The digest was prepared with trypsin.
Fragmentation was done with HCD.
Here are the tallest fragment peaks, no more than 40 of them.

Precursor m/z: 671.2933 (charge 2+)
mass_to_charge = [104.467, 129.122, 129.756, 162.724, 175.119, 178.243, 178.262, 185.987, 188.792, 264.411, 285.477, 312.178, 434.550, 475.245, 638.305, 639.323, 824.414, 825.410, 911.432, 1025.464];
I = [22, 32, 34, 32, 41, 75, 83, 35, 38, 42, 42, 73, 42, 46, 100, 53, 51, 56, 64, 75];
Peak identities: 175.119 y1 +R, 312.178 y2 +H, 475.245 y3 +Y, 638.305 y4 +Y, 824.414 y6 +SV, 911.432 y7 +S, 1025.464 y8 +N
ID: DSNNSSVYYHR
Assignment confidence: confident
Precursor error: -1.9 ppm | Share of listed intensity explained: 43% | Backbone bonds with an ion: 7 of 10 | Precursor neutral mass: 1340.572 Da | Specificity: one end was not made by the enzyme | Residues the ladder does not order: D1-N3, S6-V7